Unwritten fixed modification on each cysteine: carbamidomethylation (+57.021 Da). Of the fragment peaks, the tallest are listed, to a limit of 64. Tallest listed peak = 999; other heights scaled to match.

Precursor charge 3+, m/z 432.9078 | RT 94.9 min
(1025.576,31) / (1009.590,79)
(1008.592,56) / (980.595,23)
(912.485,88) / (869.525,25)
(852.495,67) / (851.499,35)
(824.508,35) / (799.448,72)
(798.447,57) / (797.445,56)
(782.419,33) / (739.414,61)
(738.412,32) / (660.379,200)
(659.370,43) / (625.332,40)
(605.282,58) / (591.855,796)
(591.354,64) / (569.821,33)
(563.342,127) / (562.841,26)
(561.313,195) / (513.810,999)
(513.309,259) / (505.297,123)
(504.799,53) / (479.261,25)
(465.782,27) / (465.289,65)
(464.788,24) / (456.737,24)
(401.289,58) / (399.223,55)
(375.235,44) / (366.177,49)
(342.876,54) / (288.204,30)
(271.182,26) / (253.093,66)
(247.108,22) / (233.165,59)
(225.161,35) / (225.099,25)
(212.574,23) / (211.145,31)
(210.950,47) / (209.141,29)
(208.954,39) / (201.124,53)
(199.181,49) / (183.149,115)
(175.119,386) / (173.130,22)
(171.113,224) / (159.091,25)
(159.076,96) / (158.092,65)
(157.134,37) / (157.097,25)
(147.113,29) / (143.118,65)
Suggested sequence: SALLDHVWVTR (near certain, 99%)
PTMs: none
Theoretical neutral mass: 1295.6986 Da
Mass error: +2.3 ppm
Explained intensity: 23%
Bonds covered: 7 of 10
Precursor neutral mass: 1295.702 Da
Ion assignments: y1 (175.119), y3 (375.235), y4 (561.313), y5 (660.379), y6 (797.445), y6^2 (399.223), y7^2 (456.737), y9^2 (569.821), b2 (159.076), y1-17 (158.092), int(LDH) (366.177), int(LLDH) (479.261), imm(W) (159.091), y6 M+1 (798.447)

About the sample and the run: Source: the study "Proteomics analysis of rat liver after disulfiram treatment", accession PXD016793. Source species: Rattus norvegicus. Liver homogenized in sodium deoxycholate buffer, reduced/alkylated (TCEP, chloroacetamide), trypsin digested, SDB-RPS StageTip cleanup; nanoLC C18 120 min gradient, Q Exactive HF-X DDA top20 HCD positive mode; MaxQuant LFQ. Conditions of this sample: strain: Sprague-Dawley; material: liver; treatment: disulfiram; dose: 100 mg/kg body weight; medium: standard diet; time: 12 weeks. Proteins were subjected to digestion with trypsin. Fragmentation type: HCD.